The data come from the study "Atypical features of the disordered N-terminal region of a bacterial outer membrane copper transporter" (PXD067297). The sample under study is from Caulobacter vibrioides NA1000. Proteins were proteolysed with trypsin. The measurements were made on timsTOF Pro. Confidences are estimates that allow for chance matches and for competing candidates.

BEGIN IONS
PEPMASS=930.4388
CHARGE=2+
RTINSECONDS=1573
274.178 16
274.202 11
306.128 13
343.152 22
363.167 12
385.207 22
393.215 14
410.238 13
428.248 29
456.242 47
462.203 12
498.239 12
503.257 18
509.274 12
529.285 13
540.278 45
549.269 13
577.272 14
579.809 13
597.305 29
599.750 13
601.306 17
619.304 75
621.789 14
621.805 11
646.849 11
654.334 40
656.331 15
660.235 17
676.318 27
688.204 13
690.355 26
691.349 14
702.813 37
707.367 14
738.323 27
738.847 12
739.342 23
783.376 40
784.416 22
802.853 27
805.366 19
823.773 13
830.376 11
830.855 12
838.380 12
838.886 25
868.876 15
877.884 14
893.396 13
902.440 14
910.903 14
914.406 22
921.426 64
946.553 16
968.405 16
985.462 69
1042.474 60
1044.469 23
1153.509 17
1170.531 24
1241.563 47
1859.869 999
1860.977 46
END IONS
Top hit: ALAEAYAQGAMEGGHEVR 99%
Modifications: none | Formula: C78H122N24O27S | Monoisotopic mass: 1858.8632 Da | Precursor error: -0.1 ppm | Bonds covered: 13 of 17 | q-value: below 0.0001 | Protein match: NAD(P)H-quinone reductase (CCNA_00279, A0A0H3C375) | Protein's organism: Caulobacter vibrioides | Measured neutral mass: 1858.863 Da
Fragment assignments: precursor (1859.869); b6 (619.304); y9 (985.462); precursor-H2O 2+ (921.426); y10 (1042.474); y12 (1241.563); b5 (456.242); y4 (540.278); y7 (783.376); y6 (654.334); y13 2+ (702.813); a5 (428.248); y5 (597.305); y15 2+ (802.853); b7 (690.355); y11 (1170.531); b4 (385.207); y8 (914.406); b6-H2O (601.306); y11-NH3 (1153.509); y16 2+ (838.380); internal YAQ (363.167)